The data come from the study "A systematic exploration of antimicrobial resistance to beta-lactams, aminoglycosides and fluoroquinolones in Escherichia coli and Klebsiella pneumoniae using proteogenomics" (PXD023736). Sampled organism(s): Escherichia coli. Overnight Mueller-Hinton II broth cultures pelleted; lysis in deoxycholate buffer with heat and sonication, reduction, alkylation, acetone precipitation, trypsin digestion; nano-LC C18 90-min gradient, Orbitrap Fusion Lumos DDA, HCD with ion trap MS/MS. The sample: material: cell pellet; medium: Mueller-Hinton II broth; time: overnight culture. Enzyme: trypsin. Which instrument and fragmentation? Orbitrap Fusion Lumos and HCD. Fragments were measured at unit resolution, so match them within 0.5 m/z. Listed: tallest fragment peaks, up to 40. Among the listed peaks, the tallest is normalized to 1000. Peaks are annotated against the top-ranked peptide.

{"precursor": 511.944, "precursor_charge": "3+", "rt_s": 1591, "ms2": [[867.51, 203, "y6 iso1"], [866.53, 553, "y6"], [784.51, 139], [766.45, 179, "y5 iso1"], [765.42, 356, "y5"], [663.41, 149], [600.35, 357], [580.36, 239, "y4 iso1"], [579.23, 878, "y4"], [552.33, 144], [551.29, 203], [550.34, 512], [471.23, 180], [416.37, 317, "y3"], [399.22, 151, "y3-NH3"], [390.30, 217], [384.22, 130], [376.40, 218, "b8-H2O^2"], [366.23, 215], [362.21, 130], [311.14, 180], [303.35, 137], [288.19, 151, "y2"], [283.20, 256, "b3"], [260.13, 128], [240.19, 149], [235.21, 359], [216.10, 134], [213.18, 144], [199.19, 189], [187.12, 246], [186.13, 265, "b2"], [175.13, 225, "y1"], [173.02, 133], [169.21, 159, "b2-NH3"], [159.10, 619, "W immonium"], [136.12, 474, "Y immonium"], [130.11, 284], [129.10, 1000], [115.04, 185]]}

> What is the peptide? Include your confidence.
GKPGQTVTWYQLR
Posterior probability: 0.99

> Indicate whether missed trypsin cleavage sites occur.
Zero missed sites.

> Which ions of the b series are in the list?
b2 and b3.

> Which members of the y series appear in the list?
y1, y2, y3, y4, y5 and y6.